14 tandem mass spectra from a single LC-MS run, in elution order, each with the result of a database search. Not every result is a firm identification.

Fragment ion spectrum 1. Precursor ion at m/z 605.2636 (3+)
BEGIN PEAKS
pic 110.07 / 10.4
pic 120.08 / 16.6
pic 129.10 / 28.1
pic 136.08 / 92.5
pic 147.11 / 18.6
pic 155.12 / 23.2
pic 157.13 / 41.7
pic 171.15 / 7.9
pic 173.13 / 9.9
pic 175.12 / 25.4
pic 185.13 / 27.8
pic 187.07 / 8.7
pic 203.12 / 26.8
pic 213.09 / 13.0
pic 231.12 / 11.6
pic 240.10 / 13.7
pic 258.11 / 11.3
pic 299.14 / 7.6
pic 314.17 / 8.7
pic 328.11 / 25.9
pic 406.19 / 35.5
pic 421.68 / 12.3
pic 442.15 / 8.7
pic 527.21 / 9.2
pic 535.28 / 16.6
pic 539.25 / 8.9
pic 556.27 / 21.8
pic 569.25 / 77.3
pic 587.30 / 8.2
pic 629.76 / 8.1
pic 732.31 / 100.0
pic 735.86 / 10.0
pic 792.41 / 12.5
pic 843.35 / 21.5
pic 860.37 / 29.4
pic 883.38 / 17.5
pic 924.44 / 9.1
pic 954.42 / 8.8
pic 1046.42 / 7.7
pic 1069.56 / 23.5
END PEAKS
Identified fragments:
136.08 Y immonium
157.13 a2
175.12 y1
185.13 b2
187.07 int. DA
213.09 int. PD
240.10 int. EQ-18
258.11 int. EQ
314.17 b3
328.11 int. PDD
406.19 y3
442.15 int. NPDD
527.21 int. PDDAQ
539.25 b5-17
556.27 b5
569.25 y4
629.76 y10(2+)
732.31 y5
843.35 y6-17
860.37 y6
883.38 b8
954.42 b9
1046.42 y8
Possible sequences:
1. ALEQNPDDAQYYCQR: 0.99
Calculated mass: 1812.7737 Da
Cleavages seen: 10 of 14
From protein: Protein SGT1 homolog (Sugt1, Q9CX34)
Measured neutral mass: 1812.769 Da

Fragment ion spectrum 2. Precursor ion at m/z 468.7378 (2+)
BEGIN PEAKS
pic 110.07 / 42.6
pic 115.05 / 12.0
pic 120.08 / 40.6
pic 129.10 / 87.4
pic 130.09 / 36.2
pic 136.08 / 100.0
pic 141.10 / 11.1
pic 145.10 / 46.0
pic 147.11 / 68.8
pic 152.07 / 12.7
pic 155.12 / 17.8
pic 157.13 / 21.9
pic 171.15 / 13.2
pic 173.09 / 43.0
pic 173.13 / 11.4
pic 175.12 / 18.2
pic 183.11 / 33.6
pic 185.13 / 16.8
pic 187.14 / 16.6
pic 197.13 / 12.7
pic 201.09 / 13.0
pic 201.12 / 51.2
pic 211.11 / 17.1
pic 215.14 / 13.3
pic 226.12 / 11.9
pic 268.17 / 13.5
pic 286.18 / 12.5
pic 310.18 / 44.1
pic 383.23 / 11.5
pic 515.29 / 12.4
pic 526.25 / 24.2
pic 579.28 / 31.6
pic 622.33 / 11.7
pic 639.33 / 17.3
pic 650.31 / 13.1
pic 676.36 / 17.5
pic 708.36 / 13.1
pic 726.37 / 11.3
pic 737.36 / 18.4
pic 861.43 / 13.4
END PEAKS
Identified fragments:
129.10 y1-18
130.09 y1-17
136.08 Y immonium
147.11 y1
183.11 a2
211.11 b2
310.18 y2
526.25 y4
639.33 y5
708.36 y6-18
726.37 y6
Possible sequences:
1. D[Dehydrated]ISLSEYK: 0.85
Calculated mass: 935.4600 Da
Cleavages seen: 5 of 7
From protein: Peroxiredoxin-1 (Prdx1, P35700)
Measured neutral mass: 935.461 Da

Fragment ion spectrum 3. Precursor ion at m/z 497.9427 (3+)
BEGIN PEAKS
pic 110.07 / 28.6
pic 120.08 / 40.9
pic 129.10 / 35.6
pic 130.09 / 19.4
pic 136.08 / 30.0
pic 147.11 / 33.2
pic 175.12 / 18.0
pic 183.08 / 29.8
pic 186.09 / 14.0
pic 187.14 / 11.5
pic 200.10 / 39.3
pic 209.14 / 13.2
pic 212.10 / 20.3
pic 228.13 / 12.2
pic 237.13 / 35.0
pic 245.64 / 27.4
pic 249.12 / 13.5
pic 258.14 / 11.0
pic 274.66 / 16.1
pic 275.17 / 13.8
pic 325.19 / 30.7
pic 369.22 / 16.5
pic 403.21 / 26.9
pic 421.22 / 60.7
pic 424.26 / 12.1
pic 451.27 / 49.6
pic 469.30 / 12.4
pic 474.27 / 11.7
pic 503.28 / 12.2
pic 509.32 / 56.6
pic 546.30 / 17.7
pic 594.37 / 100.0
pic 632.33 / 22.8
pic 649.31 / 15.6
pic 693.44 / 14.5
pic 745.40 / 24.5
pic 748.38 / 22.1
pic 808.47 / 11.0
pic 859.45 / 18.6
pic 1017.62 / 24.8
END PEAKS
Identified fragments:
110.07 H immonium
129.10 y1-18
130.09 y1-17
147.11 y1
274.66 b5(2+)
451.27 b4
649.31 y6
748.38 y7
Possible sequences:
1. HSLLPPVVDTTQGK: 0.85
Calculated mass: 1490.8093 Da
Cleavages seen: 5 of 13
From protein: Carboxylesterase 1C (Ces1c, P23953)
Measured neutral mass: 1490.806 Da
Termini: one end was not made by the enzyme

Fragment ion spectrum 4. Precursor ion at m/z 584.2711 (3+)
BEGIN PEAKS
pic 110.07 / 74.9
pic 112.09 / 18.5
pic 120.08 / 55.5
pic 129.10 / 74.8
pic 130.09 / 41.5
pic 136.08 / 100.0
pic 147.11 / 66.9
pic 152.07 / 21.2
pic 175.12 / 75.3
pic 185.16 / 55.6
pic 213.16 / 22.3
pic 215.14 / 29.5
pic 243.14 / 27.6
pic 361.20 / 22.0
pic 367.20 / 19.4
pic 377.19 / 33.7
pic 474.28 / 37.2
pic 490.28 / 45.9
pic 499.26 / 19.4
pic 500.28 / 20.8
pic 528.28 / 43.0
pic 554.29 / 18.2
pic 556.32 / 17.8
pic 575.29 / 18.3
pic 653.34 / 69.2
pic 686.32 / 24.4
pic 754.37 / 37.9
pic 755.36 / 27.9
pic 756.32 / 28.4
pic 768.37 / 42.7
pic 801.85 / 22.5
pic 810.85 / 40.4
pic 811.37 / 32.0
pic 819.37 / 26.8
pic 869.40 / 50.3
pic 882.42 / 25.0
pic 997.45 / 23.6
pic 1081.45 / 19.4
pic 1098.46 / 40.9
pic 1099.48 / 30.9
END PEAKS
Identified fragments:
112.09 R-17 immonium
136.08 Y immonium
175.12 y1
215.14 a2
243.14 b2
377.19 y2
490.28 y3
528.28 b4
653.34 y4
754.37 b6
768.37 y5
810.85 y12-17(2+)
819.37 y12(2+)
869.40 b7
882.42 y6
997.45 y7
1081.45 b9-17
1098.46 b9
Possible sequences:
1. IEREPEDNDYLW[Oxidation]R: 0.70
Measured neutral mass: 1749.791 Da

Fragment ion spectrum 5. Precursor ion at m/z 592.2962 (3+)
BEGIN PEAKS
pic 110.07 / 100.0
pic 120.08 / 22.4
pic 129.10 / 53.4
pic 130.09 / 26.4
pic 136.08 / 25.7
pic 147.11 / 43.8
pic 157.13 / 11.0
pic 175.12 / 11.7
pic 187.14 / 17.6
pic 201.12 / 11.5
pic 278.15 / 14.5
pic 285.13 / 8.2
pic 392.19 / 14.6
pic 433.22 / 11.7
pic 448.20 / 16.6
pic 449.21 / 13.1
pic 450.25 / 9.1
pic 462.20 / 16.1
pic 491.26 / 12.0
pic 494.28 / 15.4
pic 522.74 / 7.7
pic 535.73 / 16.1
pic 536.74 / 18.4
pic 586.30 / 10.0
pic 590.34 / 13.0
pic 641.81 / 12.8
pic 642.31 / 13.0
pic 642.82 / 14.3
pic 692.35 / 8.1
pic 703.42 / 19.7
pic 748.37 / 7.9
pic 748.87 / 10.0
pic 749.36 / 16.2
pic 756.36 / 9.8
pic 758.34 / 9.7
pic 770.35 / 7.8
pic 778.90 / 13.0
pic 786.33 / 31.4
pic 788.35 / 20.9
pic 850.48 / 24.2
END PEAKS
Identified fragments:
110.07 H immonium
120.08 F immonium
129.10 y1-18
130.09 y1-17
147.11 y1
278.15 y2
285.13 int. HF
392.19 y3
433.22 b3
491.26 y4
494.28 y8(2+)
536.74 b7(2+)
586.30 precursor-18(3+)
590.34 y5
642.82 b9(2+)
692.35 b10(2+)
703.42 y6
749.36 b11(2+)
770.35 b5-18
788.35 b5
850.48 y7
Possible sequences:
1. FREW[Dioxidation]HHFLVVNMK: 0.85
Calculated mass: 1773.8773 Da
Cleavages seen: 9 of 12
From protein: Phosphatidylethanolamine-binding protein 1 (Pebp1, P70296)
Measured neutral mass: 1773.867 Da

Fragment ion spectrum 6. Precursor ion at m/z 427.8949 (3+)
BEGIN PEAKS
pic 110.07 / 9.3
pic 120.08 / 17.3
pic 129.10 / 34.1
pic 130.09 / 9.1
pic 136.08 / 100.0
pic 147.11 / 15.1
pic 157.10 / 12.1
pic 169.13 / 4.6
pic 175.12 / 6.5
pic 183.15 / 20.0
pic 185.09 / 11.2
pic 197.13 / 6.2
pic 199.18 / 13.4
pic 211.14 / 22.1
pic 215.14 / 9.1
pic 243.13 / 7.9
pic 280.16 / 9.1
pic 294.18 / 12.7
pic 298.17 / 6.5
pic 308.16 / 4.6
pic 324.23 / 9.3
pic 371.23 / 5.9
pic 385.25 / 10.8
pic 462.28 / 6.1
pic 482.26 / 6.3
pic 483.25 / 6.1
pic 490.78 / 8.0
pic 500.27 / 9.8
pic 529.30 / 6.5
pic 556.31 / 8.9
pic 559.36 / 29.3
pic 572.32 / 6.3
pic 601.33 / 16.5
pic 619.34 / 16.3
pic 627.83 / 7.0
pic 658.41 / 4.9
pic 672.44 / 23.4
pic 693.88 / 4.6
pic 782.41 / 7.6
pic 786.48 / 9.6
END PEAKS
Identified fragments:
120.08 F immonium
129.10 y1-18
130.09 y1-17
136.08 Y immonium
147.11 y1
169.13 int. T[Dehydrated]L-28
197.13 int. T[Dehydrated]L
215.14 int. LE-28
243.13 int. LE
294.18 y2
482.26 b4-18
483.25 b4-17
500.27 b4
601.33 y5-18
619.34 y5
782.41 y6
Possible sequences:
1. KLEEYET[Dehydrated]LFK: 0.65
2. KLEEYE[Dehydrated]TLFK: 0.25
Measured neutral mass: 1280.663 Da

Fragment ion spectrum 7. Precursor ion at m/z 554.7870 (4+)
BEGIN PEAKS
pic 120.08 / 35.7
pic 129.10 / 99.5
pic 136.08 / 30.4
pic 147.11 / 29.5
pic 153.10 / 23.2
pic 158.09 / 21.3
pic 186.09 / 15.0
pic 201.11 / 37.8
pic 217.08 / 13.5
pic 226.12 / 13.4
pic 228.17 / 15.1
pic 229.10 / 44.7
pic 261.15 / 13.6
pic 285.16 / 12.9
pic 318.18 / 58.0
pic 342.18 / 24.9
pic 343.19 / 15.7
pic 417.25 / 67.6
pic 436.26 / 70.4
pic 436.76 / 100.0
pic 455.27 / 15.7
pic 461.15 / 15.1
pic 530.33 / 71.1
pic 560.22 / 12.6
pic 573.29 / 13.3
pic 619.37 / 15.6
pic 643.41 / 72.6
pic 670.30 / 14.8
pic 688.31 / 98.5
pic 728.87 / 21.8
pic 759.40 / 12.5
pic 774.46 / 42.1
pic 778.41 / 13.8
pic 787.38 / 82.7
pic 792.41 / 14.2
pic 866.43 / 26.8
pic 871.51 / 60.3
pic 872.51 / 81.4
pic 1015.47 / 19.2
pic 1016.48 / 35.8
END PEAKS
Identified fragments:
120.08 F immonium
129.10 y1-18
136.08 Y immonium
147.11 y1
158.09 a2
186.09 b2
285.16 b3
728.87 y12(2+)
778.41 y13(2+)
866.43 y7
Possible sequences:
1. NAVFTQVYEGLKPSDKYEK: 0.90
Calculated mass: 2215.1161 Da
Cleavages seen: 6 of 18
Measured neutral mass: 2215.119 Da

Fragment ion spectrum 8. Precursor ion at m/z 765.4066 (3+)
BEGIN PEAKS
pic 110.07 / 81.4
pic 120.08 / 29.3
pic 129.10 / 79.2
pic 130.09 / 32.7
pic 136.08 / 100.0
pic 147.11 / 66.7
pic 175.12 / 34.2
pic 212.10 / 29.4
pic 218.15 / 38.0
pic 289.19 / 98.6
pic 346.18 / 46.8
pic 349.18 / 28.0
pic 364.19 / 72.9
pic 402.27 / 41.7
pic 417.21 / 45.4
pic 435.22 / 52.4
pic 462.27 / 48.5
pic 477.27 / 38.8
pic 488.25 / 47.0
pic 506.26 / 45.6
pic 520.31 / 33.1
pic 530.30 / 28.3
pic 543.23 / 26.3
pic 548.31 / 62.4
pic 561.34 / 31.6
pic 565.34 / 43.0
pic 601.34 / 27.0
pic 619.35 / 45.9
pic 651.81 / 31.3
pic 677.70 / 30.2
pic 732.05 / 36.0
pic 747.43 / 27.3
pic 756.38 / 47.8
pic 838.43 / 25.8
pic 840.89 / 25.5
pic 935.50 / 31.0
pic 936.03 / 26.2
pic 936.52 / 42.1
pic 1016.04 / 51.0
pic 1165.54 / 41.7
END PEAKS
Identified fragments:
110.07 H immonium
129.10 y1-18
130.09 y1-17
136.08 Y immonium
147.11 y1
677.70 y18(3+)
732.05 y19(3+)
936.03 y17(2+)
1016.04 y18(2+)
Possible sequences:
1. VYC[Carbamidomethyl]IDHTYTTIRVPVAASVK via the M+1 peak: 0.60
Measured neutral mass: 2293.198 Da (M+1 peak)

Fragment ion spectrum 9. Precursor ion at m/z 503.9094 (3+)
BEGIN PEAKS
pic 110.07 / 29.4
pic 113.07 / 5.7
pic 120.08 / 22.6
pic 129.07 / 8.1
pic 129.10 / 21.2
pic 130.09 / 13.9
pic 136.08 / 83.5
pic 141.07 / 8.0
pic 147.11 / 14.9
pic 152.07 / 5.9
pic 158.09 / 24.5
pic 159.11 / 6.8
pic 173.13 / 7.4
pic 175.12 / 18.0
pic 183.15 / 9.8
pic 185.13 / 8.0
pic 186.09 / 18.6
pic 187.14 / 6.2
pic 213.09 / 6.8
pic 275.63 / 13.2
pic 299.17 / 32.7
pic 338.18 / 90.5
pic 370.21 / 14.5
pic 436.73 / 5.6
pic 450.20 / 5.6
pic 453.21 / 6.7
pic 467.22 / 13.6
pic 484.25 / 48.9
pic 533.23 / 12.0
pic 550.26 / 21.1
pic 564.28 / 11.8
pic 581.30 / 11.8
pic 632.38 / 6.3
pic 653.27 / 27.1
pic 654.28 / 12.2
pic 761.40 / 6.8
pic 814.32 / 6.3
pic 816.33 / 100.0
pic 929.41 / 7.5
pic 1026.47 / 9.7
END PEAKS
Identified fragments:
136.08 Y immonium
158.09 a2
175.12 y1
185.13 int. AL
186.09 b2
213.09 int. PD
275.63 y4(2+)
299.17 b3
338.18 y2
370.21 b4
453.21 y3
467.22 b5-17
484.25 b5
533.23 y4-17
550.26 y4
564.28 b6-17
581.30 b6
653.27 y5
816.33 y6
929.41 y7
1026.47 y8
Possible sequences:
1. NALANPLYCPDYR: 0.99
Calculated mass: 1508.7082 Da
Cleavages seen: 11 of 12
Measured neutral mass: 1508.706 Da

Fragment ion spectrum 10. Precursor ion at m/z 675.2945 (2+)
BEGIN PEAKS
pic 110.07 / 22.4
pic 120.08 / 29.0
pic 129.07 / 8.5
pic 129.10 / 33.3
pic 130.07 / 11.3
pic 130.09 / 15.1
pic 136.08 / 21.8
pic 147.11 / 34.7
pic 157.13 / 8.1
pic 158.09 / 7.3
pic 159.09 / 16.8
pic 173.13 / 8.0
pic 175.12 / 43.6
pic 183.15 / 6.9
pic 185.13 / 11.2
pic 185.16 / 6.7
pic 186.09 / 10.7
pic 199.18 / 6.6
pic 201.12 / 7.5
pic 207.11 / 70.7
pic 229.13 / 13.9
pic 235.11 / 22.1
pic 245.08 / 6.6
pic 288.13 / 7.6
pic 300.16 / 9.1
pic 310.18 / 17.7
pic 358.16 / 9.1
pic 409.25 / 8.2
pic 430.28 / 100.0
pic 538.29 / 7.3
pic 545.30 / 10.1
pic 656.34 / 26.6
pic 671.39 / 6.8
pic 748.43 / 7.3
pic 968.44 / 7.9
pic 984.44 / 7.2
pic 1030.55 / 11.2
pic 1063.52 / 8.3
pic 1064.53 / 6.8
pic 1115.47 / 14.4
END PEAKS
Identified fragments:
120.08 F immonium
129.10 y1-18
130.09 y1-17
136.08 Y immonium
147.11 y1
159.09 W immonium
207.11 a2
235.11 b2
310.18 y2
409.25 y3
538.29 y4
968.44 y7
1115.47 y8
Possible sequences:
1. SFM[Oxidation]NNW[Oxidation]EVYK: 0.70
Measured neutral mass: 1348.574 Da

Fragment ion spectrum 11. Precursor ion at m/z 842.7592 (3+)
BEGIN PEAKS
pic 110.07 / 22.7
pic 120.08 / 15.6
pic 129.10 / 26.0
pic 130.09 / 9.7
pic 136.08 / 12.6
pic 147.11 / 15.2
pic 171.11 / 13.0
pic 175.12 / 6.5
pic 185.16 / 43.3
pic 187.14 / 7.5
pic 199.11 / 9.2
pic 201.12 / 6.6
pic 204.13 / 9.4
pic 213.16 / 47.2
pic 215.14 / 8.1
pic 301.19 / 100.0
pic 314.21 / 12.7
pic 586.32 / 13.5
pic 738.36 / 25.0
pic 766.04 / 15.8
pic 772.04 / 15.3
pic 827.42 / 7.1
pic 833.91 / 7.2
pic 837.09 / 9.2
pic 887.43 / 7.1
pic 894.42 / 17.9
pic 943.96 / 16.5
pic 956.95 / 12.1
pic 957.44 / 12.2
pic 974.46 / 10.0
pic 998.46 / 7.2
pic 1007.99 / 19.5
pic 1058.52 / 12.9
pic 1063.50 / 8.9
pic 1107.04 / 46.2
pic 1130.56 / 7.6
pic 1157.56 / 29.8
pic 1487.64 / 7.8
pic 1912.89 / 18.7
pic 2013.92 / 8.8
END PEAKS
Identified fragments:
129.10 y1-18
130.09 y1-17
147.11 y1
171.11 int. GL
185.16 a2
187.14 int. LT-28
199.11 int. TP
201.12 int. SI
204.13 y2
213.16 b2
215.14 int. LT
301.19 y3
314.21 b3
586.32 y6
738.36 y20(3+)
772.04 y21(3+)
837.09 precursor-17(3+)
887.43 y8
894.42 y16(2+)
943.96 y17(2+)
957.44 y9-17
974.46 y9
1007.99 y18(2+)
1058.52 y19(2+)
1107.04 y20(2+)
1157.56 y21(2+)
Possible sequences:
1. VLTPTQVMNRPS[Formyl]SISWDGLDPGK: 0.40
2. VLTPTQVMNRPSS[Formyl]ISWDGLDPGK: 0.40
From protein: Phosphatidylethanolamine-binding protein 1 (Pebp1, P70296)
Measured neutral mass: 2525.256 Da

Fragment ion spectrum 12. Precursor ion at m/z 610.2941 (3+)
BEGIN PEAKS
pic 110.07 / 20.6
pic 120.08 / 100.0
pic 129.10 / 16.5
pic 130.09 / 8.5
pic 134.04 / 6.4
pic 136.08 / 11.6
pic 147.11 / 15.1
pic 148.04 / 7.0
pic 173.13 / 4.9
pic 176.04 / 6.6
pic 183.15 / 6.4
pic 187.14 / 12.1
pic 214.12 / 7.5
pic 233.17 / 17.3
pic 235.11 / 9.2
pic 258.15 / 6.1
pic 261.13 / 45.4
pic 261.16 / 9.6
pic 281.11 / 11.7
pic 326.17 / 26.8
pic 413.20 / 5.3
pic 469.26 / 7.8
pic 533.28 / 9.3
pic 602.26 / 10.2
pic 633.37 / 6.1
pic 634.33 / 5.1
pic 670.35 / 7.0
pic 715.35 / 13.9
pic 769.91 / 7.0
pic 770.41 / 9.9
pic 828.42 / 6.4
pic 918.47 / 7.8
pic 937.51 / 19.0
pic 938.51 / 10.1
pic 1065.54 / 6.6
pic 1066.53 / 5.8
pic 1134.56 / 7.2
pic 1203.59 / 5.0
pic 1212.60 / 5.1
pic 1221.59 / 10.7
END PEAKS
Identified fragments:
120.08 F immonium
134.04 y1
233.17 a2
261.16 b2
281.11 y2
326.17 int. PLD
413.20 int. SPLD
1134.56 b10
1203.59 b11-18
1221.59 b11
Possible sequences:
1. FLALM[Oxidation]REEGASPLDFD via the M+2 peak: 0.80
Measured neutral mass: 1827.860 Da (M+2 peak)

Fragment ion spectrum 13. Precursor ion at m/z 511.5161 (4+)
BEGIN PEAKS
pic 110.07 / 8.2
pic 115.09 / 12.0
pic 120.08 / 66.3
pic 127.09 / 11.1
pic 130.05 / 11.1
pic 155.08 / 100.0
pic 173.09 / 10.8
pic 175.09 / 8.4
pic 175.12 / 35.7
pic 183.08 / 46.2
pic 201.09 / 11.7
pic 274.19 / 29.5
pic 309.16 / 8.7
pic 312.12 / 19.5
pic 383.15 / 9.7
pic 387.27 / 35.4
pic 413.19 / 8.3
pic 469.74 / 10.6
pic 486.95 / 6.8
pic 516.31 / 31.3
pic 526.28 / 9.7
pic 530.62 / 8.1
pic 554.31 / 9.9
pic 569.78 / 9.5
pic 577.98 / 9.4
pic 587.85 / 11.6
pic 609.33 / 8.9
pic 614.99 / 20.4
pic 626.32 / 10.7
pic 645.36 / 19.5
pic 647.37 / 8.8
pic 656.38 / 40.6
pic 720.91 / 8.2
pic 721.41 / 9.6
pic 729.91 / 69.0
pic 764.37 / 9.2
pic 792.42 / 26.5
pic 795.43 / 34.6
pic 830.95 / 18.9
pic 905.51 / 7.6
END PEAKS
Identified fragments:
110.07 H immonium
120.08 F immonium
173.09 a2
175.12 y1
183.08 b2-18
201.09 b2
274.19 y2
312.12 b3
383.15 b4
387.27 y3
486.95 y11(3+)
516.31 y4
530.62 y12(3+)
554.31 y13(3+)
569.78 b10(2+)
577.98 y14(3+)
587.85 y9(2+)
614.99 y15(3+)
626.32 b11(2+)
645.36 y5
647.37 y10-18(2+)
656.38 y10(2+)
720.91 y11-18(2+)
721.41 y11-18(2+) isotope
729.91 y11(2+)
764.37 b13(2+)
792.42 y6
795.43 y12(2+)
830.95 y13(2+)
905.51 y7
Possible sequences:
1. EAE[Dehydrated]AAMFHRLLFEELVR: 0.80
2. E[Dehydrated]AEAAMFHRLLFEELVR: 0.05
From protein: Isoform M1 of Pyruvate kinase PKM (Pkm, P52480-2)
Measured neutral mass: 2042.035 Da

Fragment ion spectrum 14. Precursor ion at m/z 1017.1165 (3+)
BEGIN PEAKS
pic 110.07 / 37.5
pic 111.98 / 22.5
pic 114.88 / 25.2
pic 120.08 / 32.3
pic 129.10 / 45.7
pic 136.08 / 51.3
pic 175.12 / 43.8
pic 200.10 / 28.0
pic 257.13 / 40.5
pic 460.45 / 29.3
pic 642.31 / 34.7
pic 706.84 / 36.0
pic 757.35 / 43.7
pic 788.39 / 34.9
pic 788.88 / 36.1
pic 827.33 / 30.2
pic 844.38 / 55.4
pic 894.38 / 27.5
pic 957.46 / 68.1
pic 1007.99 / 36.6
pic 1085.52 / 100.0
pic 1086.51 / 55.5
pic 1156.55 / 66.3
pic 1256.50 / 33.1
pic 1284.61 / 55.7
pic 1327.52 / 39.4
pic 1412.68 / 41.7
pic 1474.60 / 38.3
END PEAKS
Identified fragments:
120.08 F immonium
136.08 Y immonium
175.12 y1
200.10 int. QA
257.13 int. QQ
642.31 b5
706.84 b12(2+)
757.35 b6
827.33 y6
844.38 b7
957.46 b8
1085.52 b9
1156.55 b10
1256.50 y10
1284.61 b11
1327.52 y11
1412.68 b12
1474.60 y12
Possible sequences:
1. RQDLEDSLQAQQYFADANEAESW[Dioxidation]M[Oxidation]R: 0.85
Calculated mass: 3048.3156 Da
Cleavages seen: 13 of 24
Measured neutral mass: 3048.328 Da

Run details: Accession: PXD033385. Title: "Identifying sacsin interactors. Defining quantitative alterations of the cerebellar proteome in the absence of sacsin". The study's record names Homo sapiens and Mus musculus. The sample: strain: C57BL/6; material: cerebellum; genotype: wild type; extract: whole tissue lysate (8 M urea); method: Orbitrap Exploris 480. The peptides come from proteins digested with trypsin. Fragmented by HCD.